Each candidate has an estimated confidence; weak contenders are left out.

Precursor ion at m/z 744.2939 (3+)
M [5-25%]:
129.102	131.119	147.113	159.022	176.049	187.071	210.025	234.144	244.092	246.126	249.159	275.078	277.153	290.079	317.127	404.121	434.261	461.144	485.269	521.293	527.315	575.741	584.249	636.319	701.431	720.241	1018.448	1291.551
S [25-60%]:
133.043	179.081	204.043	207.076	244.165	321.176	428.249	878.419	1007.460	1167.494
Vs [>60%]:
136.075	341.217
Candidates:
1. [Carbamyl]-C[Carbamidomethyl]IC[Carbamidomethyl]NEGYSGEDC[Carbamidomethyl]SEVSPPK (confidence 90%)
Modified residues: carbamylation on the N-terminus, carbamidomethylation on C1, carbamidomethylation on C3 and carbamidomethylation on C12 | Precursor mass error: -0.6 ppm | Explained intensity: 54% | Cleavages seen: 10 of 18 | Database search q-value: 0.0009 | Neutral mass: 2229.860 Da
Assigned peaks:
  147.113 y(1)
  244.165 y(2)
  341.217 y(3)
  428.249 y(4)
  527.315 y(5)
  1018.448 y(9)
  1291.551 y(12)
  204.043 b(1)
  317.127 b(2)
  720.241 b(5)
  129.102 y(1)-H2O
  176.049 a(1)
  187.071 EG internal
  244.092 NE internal
  275.078 C[Carbamidomethyl]N internal
  404.121 C[Carbamidomethyl]NE internal
  461.144 C[Carbamidomethyl]NEG internal
  133.043 imm(C(cam))
  136.075 imm(Y)

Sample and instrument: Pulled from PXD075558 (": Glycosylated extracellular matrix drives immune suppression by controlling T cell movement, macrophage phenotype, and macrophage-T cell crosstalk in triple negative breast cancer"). Sample from Homo sapiens. Protease: trypsin. The instrument used was Q Exactive.